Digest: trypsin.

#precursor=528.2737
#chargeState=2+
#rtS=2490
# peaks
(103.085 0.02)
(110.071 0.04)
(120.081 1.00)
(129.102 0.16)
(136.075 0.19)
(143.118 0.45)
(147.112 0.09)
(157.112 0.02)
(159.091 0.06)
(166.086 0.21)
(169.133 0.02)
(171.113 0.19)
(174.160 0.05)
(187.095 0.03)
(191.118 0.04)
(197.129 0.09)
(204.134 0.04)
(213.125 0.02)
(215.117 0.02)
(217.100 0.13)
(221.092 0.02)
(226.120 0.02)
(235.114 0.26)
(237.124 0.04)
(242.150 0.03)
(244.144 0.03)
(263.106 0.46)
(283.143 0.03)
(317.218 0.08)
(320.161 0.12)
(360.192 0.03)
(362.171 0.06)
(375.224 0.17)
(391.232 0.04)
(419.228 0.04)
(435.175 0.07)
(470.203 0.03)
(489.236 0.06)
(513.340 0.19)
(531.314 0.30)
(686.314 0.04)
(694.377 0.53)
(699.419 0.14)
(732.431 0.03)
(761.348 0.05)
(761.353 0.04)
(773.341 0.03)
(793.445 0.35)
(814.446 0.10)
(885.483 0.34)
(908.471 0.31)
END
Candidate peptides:
1) FDVYGVIDK | 99%
Mods: none
Chemical formula: C50H74N10O15
Precursor error: -0.6 ppm
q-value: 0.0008
Observed mass: 1054.533 Da
Stretches of unproven order: G5-V6, I7-D8
Fragment assignments:
* 120.081 = imm. F
* 129.102 = y1-H2O
* 136.075 = imm. Y
* 147.112 = y1
* 221.092 = internal YG
* 263.106 = b2
* 320.161 = internal VYG
* 362.171 = b3
* 375.224 = y3
* 419.228 = internal VYGV
* 531.314 = y5
* 694.377 = y6
* 793.445 = y7
* 908.471 = y8